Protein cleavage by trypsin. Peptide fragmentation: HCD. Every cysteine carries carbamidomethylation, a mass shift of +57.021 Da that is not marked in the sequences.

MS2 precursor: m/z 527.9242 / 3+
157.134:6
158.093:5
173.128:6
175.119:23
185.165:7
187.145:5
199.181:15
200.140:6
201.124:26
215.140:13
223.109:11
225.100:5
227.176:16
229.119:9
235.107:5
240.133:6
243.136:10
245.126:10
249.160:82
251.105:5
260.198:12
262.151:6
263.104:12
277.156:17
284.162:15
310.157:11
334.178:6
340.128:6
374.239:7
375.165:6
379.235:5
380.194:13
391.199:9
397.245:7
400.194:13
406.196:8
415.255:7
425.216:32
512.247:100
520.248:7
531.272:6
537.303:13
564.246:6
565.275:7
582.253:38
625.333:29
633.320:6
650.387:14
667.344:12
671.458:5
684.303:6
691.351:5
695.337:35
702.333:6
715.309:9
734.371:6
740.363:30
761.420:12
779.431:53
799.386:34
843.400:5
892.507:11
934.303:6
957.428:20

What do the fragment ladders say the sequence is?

Converting the precursor at m/z 527.9242 (3+) to neutral mass gives 1580.751 Da.

With water plus a proton (19.018) as the starting point, the y ladder from the C-terminus reads:
y1 175.119: +156.101 = R
y2 262.151: +87.032 = S
y3 425.216: +163.065 = Y
y4 512.247: +87.031 = S
y5 625.333: +113.086 = L/I
y6 740.363: +115.030 = D
Last y -> MH+ (whole peptide): 841.40 = an unread stretch

b ions, from the N-terminus, starting at a proton (1.007):
b2 243.136: +242.129 = a gap, perhaps E + L/I, or K + N
b3 380.194: +137.058 = H
b5 582.253: +202.059 = a gap, perhaps A + M, or D + S
b6 695.337: +113.084 = L/I
b8 957.428: +262.091 = a gap, perhaps D + F, or M + M

Given the precursor mass, the b ion at 695.337 and the y ion at 740.363 break bonds that are 147.07 apart: F

Reading, N- to C-terminus: [242.129]H[202.059]LFDLSYSR (unresolved stretches are given as masses). Read L as L or I.

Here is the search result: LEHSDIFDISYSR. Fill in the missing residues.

LE weighs 242.127, for the gap of 242.129.
SD weighs 202.059, for the gap of 202.059.
Total: 1580.747 Da calculated, 1580.751 Da from the precursor.

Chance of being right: 0.99
Peak identities: 175.119 (y1) | 262.151 (y2) | 425.216 (y3) | 512.247 (y4) | 625.333 (y5) | 740.363 (y6) | 243.136 (b2) | 380.194 (b3) | 582.253 (b5) | 695.337 (b6) | 957.428 (b8) | 158.093 (y1-NH3) | 245.126 (y2-NH3) | 564.246 (b5-H2O) | 215.140 (a2) | 667.344 (a6) | 340.128 (internal HSD)